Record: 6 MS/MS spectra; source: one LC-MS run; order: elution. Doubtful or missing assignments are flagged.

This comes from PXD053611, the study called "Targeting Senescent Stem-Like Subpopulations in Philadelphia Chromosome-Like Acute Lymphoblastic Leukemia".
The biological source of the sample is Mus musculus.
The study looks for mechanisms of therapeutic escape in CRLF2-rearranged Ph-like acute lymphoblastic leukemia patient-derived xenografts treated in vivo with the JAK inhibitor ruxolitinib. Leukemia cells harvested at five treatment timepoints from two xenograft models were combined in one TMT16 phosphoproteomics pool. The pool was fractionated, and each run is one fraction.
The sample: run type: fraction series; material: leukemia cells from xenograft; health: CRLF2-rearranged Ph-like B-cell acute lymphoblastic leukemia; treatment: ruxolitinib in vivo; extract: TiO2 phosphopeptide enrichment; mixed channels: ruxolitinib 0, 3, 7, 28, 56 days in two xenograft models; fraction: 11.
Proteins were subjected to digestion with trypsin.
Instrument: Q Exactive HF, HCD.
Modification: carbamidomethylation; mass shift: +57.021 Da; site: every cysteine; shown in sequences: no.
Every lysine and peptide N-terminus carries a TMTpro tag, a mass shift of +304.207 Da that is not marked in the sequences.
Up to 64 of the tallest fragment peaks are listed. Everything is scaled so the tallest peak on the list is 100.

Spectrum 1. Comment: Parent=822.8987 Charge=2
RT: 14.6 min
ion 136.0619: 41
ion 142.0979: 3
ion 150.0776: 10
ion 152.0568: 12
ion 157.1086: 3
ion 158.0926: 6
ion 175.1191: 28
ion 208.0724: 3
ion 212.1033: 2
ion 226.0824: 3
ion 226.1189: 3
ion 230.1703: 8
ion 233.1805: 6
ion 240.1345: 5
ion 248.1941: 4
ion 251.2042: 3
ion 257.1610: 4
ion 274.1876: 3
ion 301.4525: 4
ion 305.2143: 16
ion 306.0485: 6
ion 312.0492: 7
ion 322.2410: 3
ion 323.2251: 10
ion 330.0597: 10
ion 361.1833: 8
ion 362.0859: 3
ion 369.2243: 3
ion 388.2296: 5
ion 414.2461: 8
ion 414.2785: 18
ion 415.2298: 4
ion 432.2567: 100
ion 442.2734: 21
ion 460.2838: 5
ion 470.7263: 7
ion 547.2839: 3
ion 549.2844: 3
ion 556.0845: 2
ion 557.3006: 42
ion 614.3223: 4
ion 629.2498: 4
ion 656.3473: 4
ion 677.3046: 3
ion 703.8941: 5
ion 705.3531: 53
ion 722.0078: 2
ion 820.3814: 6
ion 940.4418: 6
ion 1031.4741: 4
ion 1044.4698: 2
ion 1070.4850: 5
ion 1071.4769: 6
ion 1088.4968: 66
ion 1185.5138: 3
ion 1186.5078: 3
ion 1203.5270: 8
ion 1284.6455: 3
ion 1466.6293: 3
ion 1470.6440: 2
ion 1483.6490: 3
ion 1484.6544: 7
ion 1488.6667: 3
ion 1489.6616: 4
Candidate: HN(+0.98)GPNDASDGTVR, firm
Formula: C60[13C]7H106N20[15N]2O26
Calculated mass: 1643.7824 Da
Precursor mass error: +0.3 ppm
Matched intensity: 67%
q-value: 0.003
Peak labels:
y4+ 432.2567
y11+ 1088.4968
y7+ 705.3531
b2+ 557.3006
y1+ 175.1191
b1+ 442.2734
a1+ 414.2785
cleaved tag 305.2143
y4-H2O+ 414.2461
y12+ 1203.5270
b6++ 470.7263
y1-NH3+ 158.0926
y11-NH3+ 1071.4769
b6+ 940.4418
y8+ 820.3814
y11-H2O+ 1070.4850
y4-NH3+ 415.2298
b3+ 614.3223
y2-NH3+ 257.1610
y10+ 1031.4741
y2+ 274.1876
y12-NH3+ 1186.5078
y5+ 547.2839
b11-H2O++ 677.3046
y1-H2O+ 157.1086
y12-H2O+ 1185.5138
int(PN) 212.1033

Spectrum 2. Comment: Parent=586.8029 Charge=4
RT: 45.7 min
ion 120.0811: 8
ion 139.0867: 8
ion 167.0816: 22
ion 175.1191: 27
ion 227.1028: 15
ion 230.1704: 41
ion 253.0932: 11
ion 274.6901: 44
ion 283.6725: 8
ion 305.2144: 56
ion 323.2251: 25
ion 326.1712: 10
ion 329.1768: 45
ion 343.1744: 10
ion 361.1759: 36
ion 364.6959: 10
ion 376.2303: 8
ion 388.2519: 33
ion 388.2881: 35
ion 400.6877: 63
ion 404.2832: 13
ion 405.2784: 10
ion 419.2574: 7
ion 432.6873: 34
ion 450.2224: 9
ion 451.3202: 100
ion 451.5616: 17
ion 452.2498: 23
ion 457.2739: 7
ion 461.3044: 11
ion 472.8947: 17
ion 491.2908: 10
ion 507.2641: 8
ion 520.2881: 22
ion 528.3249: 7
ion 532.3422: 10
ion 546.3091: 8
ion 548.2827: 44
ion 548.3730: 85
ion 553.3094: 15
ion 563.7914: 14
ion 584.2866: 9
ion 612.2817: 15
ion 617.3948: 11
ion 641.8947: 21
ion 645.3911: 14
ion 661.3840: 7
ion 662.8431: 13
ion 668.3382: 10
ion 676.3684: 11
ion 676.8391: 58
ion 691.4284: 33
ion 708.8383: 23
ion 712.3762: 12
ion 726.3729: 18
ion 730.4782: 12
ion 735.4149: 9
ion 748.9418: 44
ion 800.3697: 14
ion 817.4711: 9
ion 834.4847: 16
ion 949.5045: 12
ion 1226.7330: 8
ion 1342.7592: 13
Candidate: M(+15.99)CHDVARPEVLS(+79.97)PK picked at isotope +1, firm
Formula: C85[13C]14H166N23[15N]4O31PS2
Calculated mass: 2342.1773 Da
Matched intensity: 44%
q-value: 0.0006
Peak labels:
y1+ 451.3202
y2+ 548.3730
cleaved tag 305.2144
y2++ 274.6901
b2-CH4SO+ 548.2827
y11-H3PO4++ 748.9418
b4++ 432.6873
y10-H3PO4++ 691.4284
b9++ 708.8383
b1+ 452.2498
y9-H3PO4++ 641.8947
b9+++ 472.8947
b2+ 612.2817
b4-CH4SO+ 800.3697
y4-H3PO4+ 730.4782
y3-H3PO4+ 617.3948
int(PEV) 326.1712
a2+ 584.2866
y12-H3PO4++ 817.4711
y7-H3PO4++ 528.3249

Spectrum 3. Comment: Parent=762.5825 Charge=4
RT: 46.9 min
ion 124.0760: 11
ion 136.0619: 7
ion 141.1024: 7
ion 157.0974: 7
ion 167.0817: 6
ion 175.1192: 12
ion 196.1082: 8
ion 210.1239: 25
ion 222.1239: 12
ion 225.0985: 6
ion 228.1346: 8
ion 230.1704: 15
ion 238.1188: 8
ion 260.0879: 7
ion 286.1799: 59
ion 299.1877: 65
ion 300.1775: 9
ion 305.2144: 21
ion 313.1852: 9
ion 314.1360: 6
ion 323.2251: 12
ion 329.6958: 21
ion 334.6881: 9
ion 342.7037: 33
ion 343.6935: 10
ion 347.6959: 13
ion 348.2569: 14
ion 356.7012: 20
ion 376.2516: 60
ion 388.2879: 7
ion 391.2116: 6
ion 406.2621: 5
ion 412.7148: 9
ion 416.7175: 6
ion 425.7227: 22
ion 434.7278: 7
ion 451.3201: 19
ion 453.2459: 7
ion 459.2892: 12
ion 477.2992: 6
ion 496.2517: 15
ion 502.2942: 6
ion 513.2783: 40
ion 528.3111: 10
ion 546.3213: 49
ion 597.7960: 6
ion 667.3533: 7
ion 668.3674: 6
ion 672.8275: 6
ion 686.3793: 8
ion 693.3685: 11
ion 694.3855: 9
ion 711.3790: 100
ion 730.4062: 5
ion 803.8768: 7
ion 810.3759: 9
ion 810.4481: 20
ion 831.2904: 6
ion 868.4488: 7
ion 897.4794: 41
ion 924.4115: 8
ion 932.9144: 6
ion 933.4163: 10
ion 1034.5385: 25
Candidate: ATS(+79.97)PSSS(+79.97)VSGDFDDGHHSVPTPGPSR picked at isotope +2, tentative; alternatively ATS(+79.97)PSS(+79.97)SVSGDFDDGHHSVPTPGPSR picked at isotope +2, speculative; alternatively ATS(+79.97)PS(+79.97)SSVSGDFDDGHHSVPTPGPSR picked at isotope +2, speculative
The site of the modification is ambiguous.
Peak labels (first sequence):
y7+ 711.3790
b1+ 376.2516
b3-H3PO4+ 546.3213
y9+ 897.4794
y5+ 513.2783
y10+ 1034.5385
cleaved tag 305.2144
y8+ 810.4481
y5-NH3+ 496.2517
a1+ 348.2569
y1+ 175.1192
b2-H2O+ 459.2892
y7-H2O+ 693.3685
y18++ 13C 933.4163
b5-H2O+ 810.3759
int(SGD) 260.0879
b2+ 477.2992
y18++ 932.9144
int(HS) 225.0985
b5-H3PO4+ 730.4062

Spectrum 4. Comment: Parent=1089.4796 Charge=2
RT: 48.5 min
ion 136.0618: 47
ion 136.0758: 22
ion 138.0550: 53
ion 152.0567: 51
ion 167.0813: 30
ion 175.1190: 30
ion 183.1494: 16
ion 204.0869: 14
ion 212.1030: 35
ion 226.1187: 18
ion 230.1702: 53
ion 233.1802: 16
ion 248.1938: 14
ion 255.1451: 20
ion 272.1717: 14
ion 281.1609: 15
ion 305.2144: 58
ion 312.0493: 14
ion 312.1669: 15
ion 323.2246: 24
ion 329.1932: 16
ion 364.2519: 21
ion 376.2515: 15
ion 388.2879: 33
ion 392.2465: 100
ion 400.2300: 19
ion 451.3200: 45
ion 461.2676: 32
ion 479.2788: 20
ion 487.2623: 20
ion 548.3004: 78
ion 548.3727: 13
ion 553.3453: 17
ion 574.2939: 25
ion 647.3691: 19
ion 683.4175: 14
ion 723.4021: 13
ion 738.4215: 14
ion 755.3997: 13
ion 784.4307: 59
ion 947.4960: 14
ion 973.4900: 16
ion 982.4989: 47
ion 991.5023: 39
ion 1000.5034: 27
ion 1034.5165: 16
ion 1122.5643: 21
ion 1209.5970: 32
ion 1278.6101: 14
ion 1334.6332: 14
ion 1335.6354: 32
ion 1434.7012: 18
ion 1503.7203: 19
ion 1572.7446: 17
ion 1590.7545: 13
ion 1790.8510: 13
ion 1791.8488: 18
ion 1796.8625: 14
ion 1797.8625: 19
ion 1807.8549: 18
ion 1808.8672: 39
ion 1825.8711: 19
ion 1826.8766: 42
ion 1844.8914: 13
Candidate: SSS(+79.97)VGSSS(+79.97)SYPISSAGPR picked at isotope +1, speculative; alternatively SSS(+79.97)VGSS(+79.97)SSYPISSAGPR picked at isotope +1, speculative; alternatively SSS(+79.97)VGS(+79.97)SSSYPISSAGPR picked at isotope +1, speculative; alternatively SSS(+79.97)VGSSSS(+79.97)YPISSAGPR picked at isotope +1, speculative
The site of the modification is ambiguous.
Peak labels (first sequence):
b1+ 392.2465
b3-H3PO4+ 548.3004
y8+ 784.4307
cleaved tag 305.2144
y14-H3PO4+ 13C 1335.6354
b2-H2O+ 461.2676
y1+ 175.1190
y6+ 574.2939
immonium Y 136.0758
a1+ 364.2519
y5+ 487.2623
b2+ 479.2788
y2-NH3+ 255.1451
y4+ 400.2300
b4-H3PO4+ 647.3691
int(AGP) 226.1187
y3+ 329.1932
y3-NH3+ 312.1669
y2+ 272.1717
y14-H3PO4+ 1334.6332
y9+ 947.4960

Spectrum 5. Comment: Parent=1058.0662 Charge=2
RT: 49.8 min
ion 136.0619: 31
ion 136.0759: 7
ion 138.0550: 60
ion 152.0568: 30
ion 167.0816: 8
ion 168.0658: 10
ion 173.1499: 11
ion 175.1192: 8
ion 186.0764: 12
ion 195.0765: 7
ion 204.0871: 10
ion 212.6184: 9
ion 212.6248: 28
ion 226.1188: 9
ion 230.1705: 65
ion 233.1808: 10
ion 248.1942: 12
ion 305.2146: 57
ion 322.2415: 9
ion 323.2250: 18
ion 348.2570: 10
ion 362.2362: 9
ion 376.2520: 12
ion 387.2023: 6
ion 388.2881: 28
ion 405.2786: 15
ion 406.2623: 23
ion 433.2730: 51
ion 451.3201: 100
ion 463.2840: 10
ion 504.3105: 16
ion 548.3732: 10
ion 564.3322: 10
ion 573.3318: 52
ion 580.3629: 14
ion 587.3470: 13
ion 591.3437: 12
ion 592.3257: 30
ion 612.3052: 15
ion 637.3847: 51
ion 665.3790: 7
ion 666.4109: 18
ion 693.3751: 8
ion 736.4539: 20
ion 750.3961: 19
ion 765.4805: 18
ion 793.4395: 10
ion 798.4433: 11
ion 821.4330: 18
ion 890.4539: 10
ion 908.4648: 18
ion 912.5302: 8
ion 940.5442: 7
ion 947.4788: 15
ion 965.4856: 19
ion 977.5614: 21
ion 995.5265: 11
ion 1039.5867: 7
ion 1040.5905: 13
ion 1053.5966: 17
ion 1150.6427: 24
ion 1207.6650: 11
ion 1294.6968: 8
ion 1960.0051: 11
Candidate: TGETGASGPP(+15.99)GFVGEK, good
Formula: C80[13C]14H149N19[15N]4O31
Calculated mass: 2114.1141 Da
Precursor mass error: +1.8 ppm
Matched intensity: 41%
Peak labels:
y1+ 451.3201
cleaved tag 305.2146
y3+ 637.3847
b3+ 592.3257
y8+ 1150.6427
b1+ 406.2623
y4+ 736.4539
b5+ 750.3961
b8+ 965.4856
b6+ 821.4330
b7+ 908.4648
y7+ 1053.5966
b8-H2O+ 947.4788
y2+ 580.3629
y9+ 1207.6650
a6+ 793.4395
b7-H2O+ 890.4539
a3+ 564.3322
b2+ 463.2840
y10+ 1294.6968
b4+ 693.3751
a4+ 665.3790
y6+ 940.5442

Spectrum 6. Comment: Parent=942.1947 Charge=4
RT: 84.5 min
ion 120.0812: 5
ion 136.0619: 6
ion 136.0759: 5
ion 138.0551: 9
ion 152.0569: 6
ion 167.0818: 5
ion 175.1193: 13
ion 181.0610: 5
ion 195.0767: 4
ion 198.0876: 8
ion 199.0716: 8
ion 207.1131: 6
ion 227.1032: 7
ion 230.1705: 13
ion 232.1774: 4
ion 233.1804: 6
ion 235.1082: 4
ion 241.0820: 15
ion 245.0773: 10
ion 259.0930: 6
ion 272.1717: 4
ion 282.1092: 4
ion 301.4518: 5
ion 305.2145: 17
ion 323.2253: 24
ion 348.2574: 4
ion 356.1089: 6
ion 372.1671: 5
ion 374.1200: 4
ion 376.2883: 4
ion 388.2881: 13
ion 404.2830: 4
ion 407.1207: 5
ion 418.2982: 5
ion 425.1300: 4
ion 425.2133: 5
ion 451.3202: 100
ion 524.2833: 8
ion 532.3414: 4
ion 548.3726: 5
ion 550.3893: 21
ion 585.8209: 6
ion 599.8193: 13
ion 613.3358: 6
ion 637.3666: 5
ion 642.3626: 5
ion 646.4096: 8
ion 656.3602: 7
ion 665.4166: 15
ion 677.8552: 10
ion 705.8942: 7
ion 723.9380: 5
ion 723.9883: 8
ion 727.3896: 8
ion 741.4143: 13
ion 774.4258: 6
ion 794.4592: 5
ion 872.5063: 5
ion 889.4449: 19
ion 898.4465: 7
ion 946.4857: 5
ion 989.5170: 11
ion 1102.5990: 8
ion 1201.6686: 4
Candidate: GNHVIRDEEVSS(+79.97)ADIS(+79.97)SSSEVISQHLVSYR picked at isotope +1, speculative; alternatively GNHVIRDEEVSS(+79.97)ADISS(+79.97)SSEVISQHLVSYR picked at isotope +1, speculative; alternatively GNHVIRDEEVSS(+79.97)ADISSS(+79.97)SEVISQHLVSYR picked at isotope +1, speculative; alternatively GNHVIRDEEVSS(+79.97)ADISSSS(+79.97)EVISQHLVSYR picked at isotope +1, speculative
The site of the modification is ambiguous.
Peak labels (first sequence):
cleaved tag 305.2145
y1+ 175.1193
y8+ 989.5170
b9++ 677.8552
y9+ 1102.5990
b10++ 727.3896
y4+ 524.2833
b14-H3PO4++ 898.4465
y6+ 774.4258
b3+ 613.3358
immonium Y 136.0759
y5+ 637.3666
y3+ 425.2133
y10+ 1201.6686